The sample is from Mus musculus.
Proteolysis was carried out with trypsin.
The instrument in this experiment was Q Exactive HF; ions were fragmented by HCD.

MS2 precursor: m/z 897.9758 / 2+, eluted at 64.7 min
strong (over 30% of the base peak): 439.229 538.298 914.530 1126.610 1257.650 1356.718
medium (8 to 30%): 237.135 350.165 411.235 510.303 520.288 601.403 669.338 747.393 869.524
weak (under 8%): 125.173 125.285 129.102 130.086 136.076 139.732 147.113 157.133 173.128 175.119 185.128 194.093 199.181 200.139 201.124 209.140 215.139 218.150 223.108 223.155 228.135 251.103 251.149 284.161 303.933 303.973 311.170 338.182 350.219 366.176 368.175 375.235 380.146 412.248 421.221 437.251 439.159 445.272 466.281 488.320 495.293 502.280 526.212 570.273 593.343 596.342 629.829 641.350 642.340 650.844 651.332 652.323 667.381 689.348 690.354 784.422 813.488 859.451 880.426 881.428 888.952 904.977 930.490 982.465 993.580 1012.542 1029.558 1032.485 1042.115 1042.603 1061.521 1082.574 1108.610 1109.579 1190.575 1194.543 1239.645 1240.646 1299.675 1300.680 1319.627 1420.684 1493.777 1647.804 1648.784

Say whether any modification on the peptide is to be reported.
Nope.

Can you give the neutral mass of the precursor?
From (m/z − 1.00728) × 2 we get 1793.937 Da.

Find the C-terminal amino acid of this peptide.
R, that is, arginine.

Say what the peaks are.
{"175.119": "y1", "375.235": "y3", "488.320": "y4", "601.403": "y5", "813.488": "y7", "914.530": "y8", "1029.558": "y9", "1126.610": "y10", "1257.650": "y11", "1356.718": "y12", "1493.777": "y13", "747.393": "y13^2", "439.229": "b4", "538.298": "b5", "669.338": "b6", "982.465": "b9", "1194.543": "b11", "1109.579": "y10-NH3", "1239.645": "y11-H2O", "284.161": "b3-H2O", "421.221": "b4-H2O", "520.288": "b5-H2O", "651.332": "b6-H2O", "411.235": "a4", "510.303": "a5", "173.128": "int(SI-CO)", "201.124": "int(SI)", "209.140": "int(HV-CO)", "223.155": "int(IH-CO)", "237.135": "int(HV)", "251.149": "int(IH)", "338.182": "int(SIH)", "350.219": "int(IHV)", "368.175": "int(HVM)", "437.251": "int(SIHV)", "526.212": "int(PDTPD)", "1240.646": "y11-H2O iso1"}

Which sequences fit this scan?
TSIHVMPDTPDILLSR
Probability correct: 99%

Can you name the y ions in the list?
y1, y3, y4, y5, y7, y8, y9, y10, y11, y12 and y13.

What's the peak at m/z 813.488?
m/z 813.488: y7, the last 7 residues (PDILLSR), charge 1+.